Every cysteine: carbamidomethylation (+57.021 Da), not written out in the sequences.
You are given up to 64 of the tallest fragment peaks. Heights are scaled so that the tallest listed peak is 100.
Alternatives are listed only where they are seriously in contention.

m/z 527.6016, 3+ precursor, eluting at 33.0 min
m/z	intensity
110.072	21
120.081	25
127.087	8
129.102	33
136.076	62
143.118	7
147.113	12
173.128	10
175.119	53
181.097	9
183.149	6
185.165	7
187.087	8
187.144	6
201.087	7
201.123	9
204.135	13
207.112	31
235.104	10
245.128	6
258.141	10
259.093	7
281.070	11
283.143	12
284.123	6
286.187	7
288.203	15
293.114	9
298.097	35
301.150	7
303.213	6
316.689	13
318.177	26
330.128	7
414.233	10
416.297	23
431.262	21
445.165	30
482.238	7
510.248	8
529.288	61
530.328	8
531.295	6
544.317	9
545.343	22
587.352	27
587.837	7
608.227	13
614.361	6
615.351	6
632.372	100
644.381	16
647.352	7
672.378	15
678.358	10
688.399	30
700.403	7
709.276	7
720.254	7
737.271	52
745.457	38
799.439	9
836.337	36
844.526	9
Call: CHFYEVLSEIKR
Match confidence: confident, 99%
Next best: none in contention
Modifications: only the fixed ones; Explained intensity: 53%; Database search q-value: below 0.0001; From protein: Protein virilizer homolog (VIRMA, Q69YN4); Protein positions: 557-568; Precursor neutral mass: 1579.783 Da; Order not shown by the fragments: C1-H2
Ion assignments:
ion	m/z
immonium H	110.072
immonium F	120.081
immonium Y	136.076
LS-CO internal	173.128
y1	175.119
LS internal	201.123
y2-NH3	286.187
YE internal	293.114
b2	298.097
y2	303.213
y5 2+	316.689
y3	416.297
b3	445.165
y4	545.343
b4	608.227
y5-H2O	614.361
y5-NH3	615.351
y5	632.372
a5	709.276
b5	737.271
y6	745.457
b6	836.337
y7	844.526

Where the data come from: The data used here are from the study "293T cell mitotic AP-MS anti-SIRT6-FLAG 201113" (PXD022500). The sample was prepared from Homo sapiens. Sample details: strain: HEK293T; material: cells; treatment: paclitaxel (mitotic arrest); time: mitosis; medium: DMEM with 10% fetal bovine serum; extract: anti-FLAG immunoprecipitation, in-gel digest. Cleaved with trypsin. Measured on Q Exactive HF (HCD).